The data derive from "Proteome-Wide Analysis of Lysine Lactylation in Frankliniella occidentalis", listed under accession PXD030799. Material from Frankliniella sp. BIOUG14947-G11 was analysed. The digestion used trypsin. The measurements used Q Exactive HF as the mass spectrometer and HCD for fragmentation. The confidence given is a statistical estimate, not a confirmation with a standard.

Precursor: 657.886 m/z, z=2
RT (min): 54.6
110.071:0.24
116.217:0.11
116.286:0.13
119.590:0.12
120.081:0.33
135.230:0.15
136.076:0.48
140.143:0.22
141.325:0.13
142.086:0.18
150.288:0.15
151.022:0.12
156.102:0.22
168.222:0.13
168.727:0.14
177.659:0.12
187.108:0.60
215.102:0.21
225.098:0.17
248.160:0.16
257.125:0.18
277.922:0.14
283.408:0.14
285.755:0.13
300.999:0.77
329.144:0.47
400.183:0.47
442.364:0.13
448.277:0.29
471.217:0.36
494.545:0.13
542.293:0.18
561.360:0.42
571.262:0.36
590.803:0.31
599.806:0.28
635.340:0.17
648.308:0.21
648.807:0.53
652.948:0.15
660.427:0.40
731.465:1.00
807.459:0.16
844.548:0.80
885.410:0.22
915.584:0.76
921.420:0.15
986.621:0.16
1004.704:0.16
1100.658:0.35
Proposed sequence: DVNAAIAVIK[+72.0211]TK (prob. 90%)
Theoretical neutral mass: 1313.7555 Da
Share of listed intensity explained: 47%
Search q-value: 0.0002
Peak labels:
110.071:0.24 [?]
116.217:0.11 [?]
116.286:0.13 [?]
119.590:0.12 [?]
120.081:0.33 [?]
135.230:0.15 [?]
136.076:0.48 [?]
140.143:0.22 [?]
141.325:0.13 [?]
142.086:0.18 [?]
150.288:0.15 [?]
151.022:0.12 [?]
156.102:0.22 [?]
168.222:0.13 [?]
168.727:0.14 [?]
177.659:0.12 [?]
187.108:0.60 [a2]
215.102:0.21 [b2]
225.098:0.17 [?]
248.160:0.16 [y2]
257.125:0.18 [int(NAA)]
277.922:0.14 [?]
283.408:0.14 [?]
285.755:0.13 [?]
300.999:0.77 [?]
329.144:0.47 [b3]
400.183:0.47 [b4]
442.364:0.13 [?]
448.277:0.29 [y3]
471.217:0.36 [b5]
494.545:0.13 [?]
542.293:0.18 [?]
561.360:0.42 [y4]
571.262:0.36 [?]
590.803:0.31 [?]
599.806:0.28 [?]
635.340:0.17 [?]
648.308:0.21 [?]
648.807:0.53 [?]
652.948:0.15 [?]
660.427:0.40 [y5]
731.465:1.00 [y6]
807.459:0.16 [?]
844.548:0.80 [y7]
885.410:0.22 [?]
915.584:0.76 [y8]
921.420:0.15 [?]
986.621:0.16 [y9]
1004.704:0.16 [?]
1100.658:0.35 [y10]